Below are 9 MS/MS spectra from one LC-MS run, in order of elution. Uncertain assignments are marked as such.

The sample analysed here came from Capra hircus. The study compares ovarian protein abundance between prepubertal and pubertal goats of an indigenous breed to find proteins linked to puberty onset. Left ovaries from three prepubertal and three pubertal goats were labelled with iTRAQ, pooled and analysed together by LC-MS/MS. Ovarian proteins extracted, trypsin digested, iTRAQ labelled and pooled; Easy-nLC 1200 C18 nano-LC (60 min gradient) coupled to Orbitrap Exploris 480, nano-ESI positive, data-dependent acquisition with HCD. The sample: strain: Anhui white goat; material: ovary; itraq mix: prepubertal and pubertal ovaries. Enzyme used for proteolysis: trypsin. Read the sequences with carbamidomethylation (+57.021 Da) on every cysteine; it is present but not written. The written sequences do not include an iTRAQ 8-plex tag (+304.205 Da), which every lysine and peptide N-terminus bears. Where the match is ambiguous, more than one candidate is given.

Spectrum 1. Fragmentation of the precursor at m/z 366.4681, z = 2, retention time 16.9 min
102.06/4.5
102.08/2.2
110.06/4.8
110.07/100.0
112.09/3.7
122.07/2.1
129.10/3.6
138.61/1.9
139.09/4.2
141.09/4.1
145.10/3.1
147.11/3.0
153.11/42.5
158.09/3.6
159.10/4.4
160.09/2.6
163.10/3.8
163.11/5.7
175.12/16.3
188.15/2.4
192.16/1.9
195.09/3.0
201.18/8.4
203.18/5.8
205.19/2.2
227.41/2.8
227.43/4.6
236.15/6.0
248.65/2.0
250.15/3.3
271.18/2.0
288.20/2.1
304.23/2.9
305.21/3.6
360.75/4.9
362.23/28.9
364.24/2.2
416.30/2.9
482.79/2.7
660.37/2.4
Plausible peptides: unidentified
Measured neutral mass: 730.922 Da

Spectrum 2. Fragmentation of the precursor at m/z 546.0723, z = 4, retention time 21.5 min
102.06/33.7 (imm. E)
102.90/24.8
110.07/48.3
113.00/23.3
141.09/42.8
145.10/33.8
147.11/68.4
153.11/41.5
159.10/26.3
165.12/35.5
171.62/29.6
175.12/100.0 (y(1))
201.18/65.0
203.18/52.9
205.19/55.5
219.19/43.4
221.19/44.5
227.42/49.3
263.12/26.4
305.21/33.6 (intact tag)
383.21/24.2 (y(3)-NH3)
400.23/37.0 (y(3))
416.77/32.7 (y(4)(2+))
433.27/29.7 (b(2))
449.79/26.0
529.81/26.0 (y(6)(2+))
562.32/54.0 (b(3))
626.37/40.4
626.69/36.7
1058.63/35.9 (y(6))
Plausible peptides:
#1 AGEEKPEKPQR [95%]
PTMs: only the fixed ones | Formula: C74[13C]21H161N26[15N]3O28 | Bond coverage: 6 of 10 | Measured neutral mass: 2180.260 Da

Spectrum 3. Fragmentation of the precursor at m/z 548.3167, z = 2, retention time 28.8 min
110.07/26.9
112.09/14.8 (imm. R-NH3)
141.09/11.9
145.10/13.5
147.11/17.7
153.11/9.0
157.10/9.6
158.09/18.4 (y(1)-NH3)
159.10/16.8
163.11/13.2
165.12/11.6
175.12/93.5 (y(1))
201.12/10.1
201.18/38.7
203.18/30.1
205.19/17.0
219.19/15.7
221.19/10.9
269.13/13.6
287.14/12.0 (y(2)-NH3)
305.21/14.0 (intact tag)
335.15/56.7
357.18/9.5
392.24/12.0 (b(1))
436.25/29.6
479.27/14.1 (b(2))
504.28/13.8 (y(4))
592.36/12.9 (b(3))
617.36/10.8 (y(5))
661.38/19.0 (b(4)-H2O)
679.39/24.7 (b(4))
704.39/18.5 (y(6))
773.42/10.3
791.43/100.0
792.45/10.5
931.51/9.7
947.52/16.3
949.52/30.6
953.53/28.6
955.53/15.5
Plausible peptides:
#1 SSLSLER [80%]
Measured neutral mass: 1094.619 Da

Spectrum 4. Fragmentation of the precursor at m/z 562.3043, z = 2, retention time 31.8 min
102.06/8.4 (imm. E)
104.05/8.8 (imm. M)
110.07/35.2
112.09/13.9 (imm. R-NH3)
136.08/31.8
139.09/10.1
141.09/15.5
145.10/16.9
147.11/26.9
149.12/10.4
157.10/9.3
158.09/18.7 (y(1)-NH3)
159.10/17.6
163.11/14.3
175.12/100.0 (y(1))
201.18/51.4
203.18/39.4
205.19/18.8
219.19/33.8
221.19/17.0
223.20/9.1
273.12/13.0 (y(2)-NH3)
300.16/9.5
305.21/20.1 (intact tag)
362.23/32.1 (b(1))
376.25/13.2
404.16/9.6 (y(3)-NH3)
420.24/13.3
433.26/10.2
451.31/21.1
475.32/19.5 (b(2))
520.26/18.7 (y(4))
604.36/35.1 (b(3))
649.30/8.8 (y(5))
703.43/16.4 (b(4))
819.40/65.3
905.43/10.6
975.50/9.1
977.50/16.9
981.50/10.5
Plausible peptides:
#1 GIEVMDR [80%]
Measured neutral mass: 1122.594 Da

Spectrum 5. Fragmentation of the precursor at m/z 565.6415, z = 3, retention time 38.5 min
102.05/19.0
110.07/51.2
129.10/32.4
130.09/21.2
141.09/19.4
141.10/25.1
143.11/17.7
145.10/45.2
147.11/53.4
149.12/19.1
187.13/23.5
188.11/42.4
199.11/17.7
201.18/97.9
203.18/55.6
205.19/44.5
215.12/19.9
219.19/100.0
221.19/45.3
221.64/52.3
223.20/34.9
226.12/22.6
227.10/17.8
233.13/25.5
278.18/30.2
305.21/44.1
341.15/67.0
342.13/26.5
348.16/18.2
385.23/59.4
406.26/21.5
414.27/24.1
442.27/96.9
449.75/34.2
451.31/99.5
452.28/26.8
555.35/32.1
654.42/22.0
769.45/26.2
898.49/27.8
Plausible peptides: no peptide assigned
Measured neutral mass: 1693.903 Da

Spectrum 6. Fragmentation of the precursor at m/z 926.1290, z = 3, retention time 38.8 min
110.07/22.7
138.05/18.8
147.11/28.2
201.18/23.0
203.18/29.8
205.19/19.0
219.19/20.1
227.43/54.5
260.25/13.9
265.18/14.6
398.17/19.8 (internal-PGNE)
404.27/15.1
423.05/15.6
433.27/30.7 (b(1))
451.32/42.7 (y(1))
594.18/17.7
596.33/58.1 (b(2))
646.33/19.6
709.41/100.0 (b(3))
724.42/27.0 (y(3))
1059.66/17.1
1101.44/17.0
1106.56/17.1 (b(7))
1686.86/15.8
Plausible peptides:
#1 QYLPGNEQGVACSGSEASWK [90%]
PTMs: only the fixed ones | Formula: C106[13C]14H186N32[15N]2O39S | Bond coverage: 6 of 19 | From protein: Probable cytosolic iron-sulfur protein assembly protein CIAO1 (CIAO1, A0A8C2QY51) | Location: 381-400 | Measured neutral mass: 2775.365 Da

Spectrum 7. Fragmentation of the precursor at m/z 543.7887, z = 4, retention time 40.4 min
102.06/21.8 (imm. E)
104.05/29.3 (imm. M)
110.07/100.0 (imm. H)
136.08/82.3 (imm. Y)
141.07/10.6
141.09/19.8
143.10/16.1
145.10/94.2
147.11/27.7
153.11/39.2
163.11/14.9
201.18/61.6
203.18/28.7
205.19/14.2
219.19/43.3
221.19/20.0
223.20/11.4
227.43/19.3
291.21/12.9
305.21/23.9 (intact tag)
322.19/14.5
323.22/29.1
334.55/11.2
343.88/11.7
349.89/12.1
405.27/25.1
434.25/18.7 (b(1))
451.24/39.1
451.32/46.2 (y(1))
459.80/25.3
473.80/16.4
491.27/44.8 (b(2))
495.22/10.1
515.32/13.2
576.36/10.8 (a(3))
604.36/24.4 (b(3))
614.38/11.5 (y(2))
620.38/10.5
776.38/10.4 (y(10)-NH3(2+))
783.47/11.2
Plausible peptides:
#1 EGLMLDSHEELYK [55%]
Measured neutral mass: 2171.126 Da

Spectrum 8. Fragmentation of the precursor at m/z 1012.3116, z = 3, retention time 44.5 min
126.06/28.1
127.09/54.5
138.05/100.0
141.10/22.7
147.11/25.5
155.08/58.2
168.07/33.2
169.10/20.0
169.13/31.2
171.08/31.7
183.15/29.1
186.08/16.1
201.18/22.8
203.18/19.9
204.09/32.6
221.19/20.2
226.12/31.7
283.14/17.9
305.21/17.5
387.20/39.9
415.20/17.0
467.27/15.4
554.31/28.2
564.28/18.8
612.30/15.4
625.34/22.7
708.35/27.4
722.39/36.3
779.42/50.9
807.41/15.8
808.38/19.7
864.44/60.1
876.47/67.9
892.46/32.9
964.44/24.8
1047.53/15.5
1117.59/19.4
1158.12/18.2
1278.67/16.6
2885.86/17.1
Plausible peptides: unidentified
Measured neutral mass: 3033.913 Da

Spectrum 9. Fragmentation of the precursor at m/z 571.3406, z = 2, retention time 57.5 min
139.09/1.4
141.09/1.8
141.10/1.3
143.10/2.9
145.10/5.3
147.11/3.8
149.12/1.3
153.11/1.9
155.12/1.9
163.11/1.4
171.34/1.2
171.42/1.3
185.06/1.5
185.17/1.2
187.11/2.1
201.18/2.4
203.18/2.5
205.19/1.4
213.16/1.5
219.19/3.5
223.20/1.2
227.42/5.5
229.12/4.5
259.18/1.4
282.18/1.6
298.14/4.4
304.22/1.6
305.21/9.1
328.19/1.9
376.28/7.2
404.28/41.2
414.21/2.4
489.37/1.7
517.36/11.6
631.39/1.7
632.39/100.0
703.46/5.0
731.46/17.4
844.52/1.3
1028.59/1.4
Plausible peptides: unassigned
Measured neutral mass: 1140.667 Da